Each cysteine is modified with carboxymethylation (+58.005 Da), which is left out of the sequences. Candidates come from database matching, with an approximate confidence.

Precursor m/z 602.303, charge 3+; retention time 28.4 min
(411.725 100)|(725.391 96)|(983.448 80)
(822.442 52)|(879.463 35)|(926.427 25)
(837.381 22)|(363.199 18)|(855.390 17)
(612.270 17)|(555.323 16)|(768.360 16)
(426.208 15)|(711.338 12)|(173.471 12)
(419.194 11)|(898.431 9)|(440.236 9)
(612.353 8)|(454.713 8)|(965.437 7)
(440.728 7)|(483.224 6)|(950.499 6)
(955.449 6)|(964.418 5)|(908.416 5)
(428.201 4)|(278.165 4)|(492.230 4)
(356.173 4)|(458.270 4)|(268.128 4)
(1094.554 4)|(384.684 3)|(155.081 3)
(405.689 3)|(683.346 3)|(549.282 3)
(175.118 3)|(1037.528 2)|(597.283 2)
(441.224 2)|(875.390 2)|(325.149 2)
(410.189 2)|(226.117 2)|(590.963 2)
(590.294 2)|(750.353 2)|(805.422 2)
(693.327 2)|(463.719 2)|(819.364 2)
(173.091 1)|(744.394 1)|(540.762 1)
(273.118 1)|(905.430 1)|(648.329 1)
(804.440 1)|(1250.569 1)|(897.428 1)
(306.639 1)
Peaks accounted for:
175.118	y1 +R
837.381	y7
419.194	y7 2+
908.416	y8 +A
454.713	y8 2+
965.437	y9 +G
483.224	y9 2+
597.283	y11 2+ +EV
819.364	y7-H2O
410.189	y7-H2O 2+
Candidates, best first: {"QLLQEEVGAVGM(+15.99)EVMR": "50%", "QLLQEEVGAVGMEVM(+15.99)R": "35%"}
Neutral mass: 1803.887 Da

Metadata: Derived from Sus scrofa. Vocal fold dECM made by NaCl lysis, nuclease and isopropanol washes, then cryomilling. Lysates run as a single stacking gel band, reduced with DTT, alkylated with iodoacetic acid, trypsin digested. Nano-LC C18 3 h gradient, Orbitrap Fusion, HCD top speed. The sample: material: vocal fold; treatment: decellularized. Digestion enzyme: trypsin. Instrument | Orbitrap Fusion.